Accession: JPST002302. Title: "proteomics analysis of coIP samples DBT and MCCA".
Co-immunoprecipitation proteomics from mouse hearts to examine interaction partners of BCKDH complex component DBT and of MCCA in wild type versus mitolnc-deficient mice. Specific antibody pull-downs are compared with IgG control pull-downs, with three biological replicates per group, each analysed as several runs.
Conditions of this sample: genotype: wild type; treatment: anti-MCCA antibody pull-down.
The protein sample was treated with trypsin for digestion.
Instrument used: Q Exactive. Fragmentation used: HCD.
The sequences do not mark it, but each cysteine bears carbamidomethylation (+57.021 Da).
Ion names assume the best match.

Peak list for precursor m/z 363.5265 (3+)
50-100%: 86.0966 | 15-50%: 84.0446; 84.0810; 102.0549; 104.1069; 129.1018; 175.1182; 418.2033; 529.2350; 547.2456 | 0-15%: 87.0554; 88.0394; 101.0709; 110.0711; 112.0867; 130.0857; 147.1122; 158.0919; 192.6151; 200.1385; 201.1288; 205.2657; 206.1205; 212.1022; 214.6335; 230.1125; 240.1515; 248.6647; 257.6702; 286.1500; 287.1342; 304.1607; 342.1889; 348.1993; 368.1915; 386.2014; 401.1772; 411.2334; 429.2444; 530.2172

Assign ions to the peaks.
- 175.1182: y1 +R
- 304.1607: y2 +E
- 418.2033: y3 +N
- 547.2456: y4 +E
- 200.1385: b2 +AK
- 429.2444: b4 +QT
- 158.0919: y1-NH3
- 286.1500: y2-H2O
- 287.1342: y2-NH3
- 401.1772: y3-NH3
- 529.2350: y4-H2O
- 530.2172: y4-NH3
- 411.2334: b4-H2O
- 206.1205: b4-H2O²⁺
- 212.1022: QT-H2O internal
- 230.1125: QT internal
- 84.0446: immonium E-H2O
- 84.0810: immonium K-NH3
- 86.0966: immonium L/I
- 87.0554: immonium N
- 101.0709: immonium Q
- 102.0549: immonium E
- 112.0867: immonium R-NH3

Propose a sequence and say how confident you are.
AKQTLENER
Est. probability: 0.99
Also possible: nothing close

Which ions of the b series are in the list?
b2 and b4.

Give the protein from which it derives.
Myosin-9 (Myh9, Q8VDD5), residues 1218 to 1226.

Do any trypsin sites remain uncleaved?
Yes, 1; the enzyme did not cut after K2.

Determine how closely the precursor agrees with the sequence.
The mass error is -4.1 ppm, as the calculated m/z is 363.5280.